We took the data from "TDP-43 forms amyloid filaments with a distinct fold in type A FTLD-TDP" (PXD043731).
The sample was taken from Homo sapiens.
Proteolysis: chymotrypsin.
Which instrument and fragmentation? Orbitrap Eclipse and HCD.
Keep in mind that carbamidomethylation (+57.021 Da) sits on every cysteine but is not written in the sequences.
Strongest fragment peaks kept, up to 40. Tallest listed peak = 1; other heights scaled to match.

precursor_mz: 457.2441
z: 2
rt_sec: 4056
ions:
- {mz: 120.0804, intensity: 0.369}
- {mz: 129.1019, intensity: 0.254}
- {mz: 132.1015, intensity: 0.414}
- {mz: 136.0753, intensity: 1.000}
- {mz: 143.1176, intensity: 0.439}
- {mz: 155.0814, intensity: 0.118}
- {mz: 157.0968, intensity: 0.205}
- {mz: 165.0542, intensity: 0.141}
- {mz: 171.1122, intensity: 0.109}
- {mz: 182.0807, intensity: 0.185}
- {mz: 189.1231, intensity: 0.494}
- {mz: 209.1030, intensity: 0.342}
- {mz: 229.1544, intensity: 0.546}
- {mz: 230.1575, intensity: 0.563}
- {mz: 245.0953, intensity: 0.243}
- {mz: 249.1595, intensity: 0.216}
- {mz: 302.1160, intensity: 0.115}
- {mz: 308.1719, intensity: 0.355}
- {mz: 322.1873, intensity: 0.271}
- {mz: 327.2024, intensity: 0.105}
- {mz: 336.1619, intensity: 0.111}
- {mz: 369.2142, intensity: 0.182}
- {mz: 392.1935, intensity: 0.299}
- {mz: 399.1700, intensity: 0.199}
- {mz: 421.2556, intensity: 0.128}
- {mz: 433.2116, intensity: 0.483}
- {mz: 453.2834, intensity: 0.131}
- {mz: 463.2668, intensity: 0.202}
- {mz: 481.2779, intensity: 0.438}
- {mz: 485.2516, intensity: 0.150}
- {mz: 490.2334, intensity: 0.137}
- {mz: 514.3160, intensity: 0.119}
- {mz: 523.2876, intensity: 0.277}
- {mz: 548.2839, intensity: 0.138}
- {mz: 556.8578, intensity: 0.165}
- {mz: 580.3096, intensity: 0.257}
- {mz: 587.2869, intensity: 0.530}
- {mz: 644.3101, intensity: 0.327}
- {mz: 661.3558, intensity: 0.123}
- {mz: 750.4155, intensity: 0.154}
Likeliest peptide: VGLGPGPM(ox)GL 90%; VGLGPGP(ox)MGL 5%
Positional isomers that this scan does not fully resolve.
Chemical formula: C40H68N10O12S
Theoretical neutral mass: 912.4739 Da
Precursor mass error: -0.3 ppm
Matched intensity: 46%
From protein: Collagen alpha-2(I) chain (COL1A2, P08123)
Position in protein: 86-95
Neutral mass: 912.474 Da
Fragment annotation for the first candidate: 129.1019 a2, 132.1015 y1, 157.0968 b2, 171.1122 y2-H2O, 189.1231 y2, 302.1160 GPM(ox) internal, 327.2024 b4, 336.1619 y3, 369.2142 y4-CH4SO, 399.1700 PGPM(ox) internal, 433.2116 y4, 453.2834 a6, 463.2668 b6-H2O, 481.2779 b6, 490.2334 y5, 523.2876 y6-CH4SO, 580.3096 y7-CH4SO, 587.2869 y6, 644.3101 y7, 750.4155 y9-CH4SO